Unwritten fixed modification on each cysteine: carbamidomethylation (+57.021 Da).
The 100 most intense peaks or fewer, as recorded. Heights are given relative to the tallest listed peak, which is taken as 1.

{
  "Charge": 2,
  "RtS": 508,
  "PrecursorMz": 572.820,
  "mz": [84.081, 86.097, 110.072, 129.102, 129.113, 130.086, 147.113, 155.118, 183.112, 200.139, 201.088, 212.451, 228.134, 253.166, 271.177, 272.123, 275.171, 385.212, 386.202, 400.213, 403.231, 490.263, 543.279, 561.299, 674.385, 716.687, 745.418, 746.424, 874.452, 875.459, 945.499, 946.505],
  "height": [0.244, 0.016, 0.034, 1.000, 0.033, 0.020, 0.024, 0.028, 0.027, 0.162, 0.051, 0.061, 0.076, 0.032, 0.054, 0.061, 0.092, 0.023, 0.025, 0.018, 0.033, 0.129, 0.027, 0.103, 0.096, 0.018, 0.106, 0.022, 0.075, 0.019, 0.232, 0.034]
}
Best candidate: no reliable match
Neutral mass: 1143.625 Da

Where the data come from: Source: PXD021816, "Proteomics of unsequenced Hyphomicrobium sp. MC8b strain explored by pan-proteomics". The origin of the sample is Hyphomicrobium sp. MC8b. Experimental condition: strain: MC8b; material: cells; medium: mineral minimal medium; time: exponential phase; genome: PRJEB40967. Digest: trypsin. Instrument used: Q Exactive HF.